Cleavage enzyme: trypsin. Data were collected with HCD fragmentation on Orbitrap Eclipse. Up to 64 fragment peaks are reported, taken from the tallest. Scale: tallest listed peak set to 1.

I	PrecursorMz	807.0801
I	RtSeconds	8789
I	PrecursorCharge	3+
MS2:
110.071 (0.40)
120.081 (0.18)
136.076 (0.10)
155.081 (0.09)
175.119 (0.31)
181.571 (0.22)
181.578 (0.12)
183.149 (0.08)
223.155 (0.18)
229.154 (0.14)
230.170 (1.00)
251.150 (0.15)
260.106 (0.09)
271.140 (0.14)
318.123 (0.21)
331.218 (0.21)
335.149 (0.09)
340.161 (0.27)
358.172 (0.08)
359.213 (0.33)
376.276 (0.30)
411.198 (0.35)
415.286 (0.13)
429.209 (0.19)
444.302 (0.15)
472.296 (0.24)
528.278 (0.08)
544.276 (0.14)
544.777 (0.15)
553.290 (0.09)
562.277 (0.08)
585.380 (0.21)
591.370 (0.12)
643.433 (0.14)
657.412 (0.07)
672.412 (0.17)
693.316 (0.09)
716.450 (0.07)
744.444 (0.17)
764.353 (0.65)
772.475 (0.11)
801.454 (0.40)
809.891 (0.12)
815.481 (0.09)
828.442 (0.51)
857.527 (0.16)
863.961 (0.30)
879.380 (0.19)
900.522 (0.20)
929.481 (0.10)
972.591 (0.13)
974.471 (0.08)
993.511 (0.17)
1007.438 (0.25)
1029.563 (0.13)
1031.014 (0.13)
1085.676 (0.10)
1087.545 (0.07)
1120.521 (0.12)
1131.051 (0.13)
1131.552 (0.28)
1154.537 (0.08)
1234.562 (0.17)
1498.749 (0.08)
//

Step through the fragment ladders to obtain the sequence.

Given a precursor m/z of 807.0801 and a charge of 3+, the neutral mass equals 2418.218 Da.

We read the y series from the C-terminus, starting from water plus a proton (19.018):
y1 175.119: +156.101 = R
y2 335.149: +160.030 = C(+57.02)
y4 562.277: +227.128 = a gap (could be A + R, or L/I + N, or Q + V, in either order)
y5 693.316: +131.039 = M
y6 764.353: +71.037 = A
y7 879.380: +115.027 = D
y8 1007.438: +128.058 = Q
y9 1120.521: +113.083 = L/I
y10 1234.562: +114.041 = N
From the end of the y ladder to the whole peptide (MH+): 1184.66 = an open gap

b series | from N-terminus | start H+ (1.007):
b1 359.213: +358.206 = E with the terminal +229.16
b2 472.296: +113.083 = L/I
b3 585.380: +113.084 = L/I
b4 672.412: +87.032 = S
b5 801.454: +129.042 = E
b6 900.522: +99.068 = V
b7 1029.563: +129.041 = E

The complement of y 1234.562 lies 156.11 from b 1029.563: R

What the steps support is [TMT6plex]-ELLSEVERNLQDAM<227.128>C[Carbamidomethyl]R; they leave the rest open. Mass does not tell L from I, so L stands for either.

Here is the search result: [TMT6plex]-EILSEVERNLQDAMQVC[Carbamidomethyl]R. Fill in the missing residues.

Gap 227.128 -> QV (227.127)
Its calculated mass is 2418.220 Da, and the precursor gives 2418.218.

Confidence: confident
Assigned peaks:
  175.119 y1
  230.170 intact tag
  260.106 internal MQ
  318.123 y2-NH3
  331.218 a1
  335.149 y2
  359.213 b1
  444.302 a2
  472.296 b2
  562.277 y4
  585.380 b3
  672.412 b4
  693.316 y5
  764.353 y6
  801.454 b5
  809.891 y13++
  828.442 b12++
  863.961 b13++
  879.380 y7
  900.522 b6
  929.481 b14++
  974.471 y16++
  993.511 b15++
  1007.438 y8
  1029.563 b7
  1031.014 y17++
  1120.521 y9
  1234.562 y10